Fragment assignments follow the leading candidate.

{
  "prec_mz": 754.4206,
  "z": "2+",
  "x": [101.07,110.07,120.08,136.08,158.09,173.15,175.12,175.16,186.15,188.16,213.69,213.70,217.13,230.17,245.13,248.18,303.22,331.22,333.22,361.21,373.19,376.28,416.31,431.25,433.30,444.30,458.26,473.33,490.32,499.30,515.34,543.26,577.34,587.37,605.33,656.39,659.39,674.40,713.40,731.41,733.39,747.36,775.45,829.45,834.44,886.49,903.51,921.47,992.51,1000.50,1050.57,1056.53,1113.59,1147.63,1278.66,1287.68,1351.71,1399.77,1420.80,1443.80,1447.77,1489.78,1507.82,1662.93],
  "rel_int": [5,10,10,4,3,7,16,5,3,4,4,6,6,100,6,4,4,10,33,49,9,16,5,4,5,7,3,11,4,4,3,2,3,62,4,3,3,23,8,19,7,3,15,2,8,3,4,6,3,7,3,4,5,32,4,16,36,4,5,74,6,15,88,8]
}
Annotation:
m/z 101.07: imm(Q)
m/z 120.08: imm(F)
m/z 230.17: cleaved tag
m/z 333.22: a1+
m/z 361.21: b1+
m/z 373.19: int. PFQ
m/z 376.28: y1+
m/z 433.30: y2+
m/z 458.26: b2+
m/z 490.32: y3+
m/z 577.34: a3+
m/z 587.37: y4+
m/z 605.33: b3+
m/z 656.39: y5-H2O+
m/z 674.40: y5+
m/z 733.39: b4+
m/z 775.45: y6+
m/z 834.44: b5+
m/z 886.49: y7-NH3+
m/z 903.51: y7+
m/z 921.47: b6+
m/z 1000.50: b7-H2O+
m/z 1050.57: y8+
m/z 1147.63: y9+
Possible sequences:
1. [+229.1629]-MPFQTSPGGK[+229.1629] | very strong, 99%
Formula: C62[13C]8H112N14[15N]2O18S | Calculated monoisotopic mass: 1506.8270 Da | Precursor mass error: -0.3 ppm | Protein: Methyl-CpG-binding protein 2 (MECP2, P51608) | Measured neutral mass: 1506.827 Da | Residues whose order the peaks leave open: none

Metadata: Organism: Homo sapiens. Sample details: material: esophageal biopsy; multiplexed: Barrett's esophagus, paired adjacent normal and non-Barrett's control biopsies. Digestion: trypsin. MS instrument: Q Exactive HF-X. These are deconvoluted peaks, so an ion of higher charge, the precursor included, can appear at its 1+ m/z.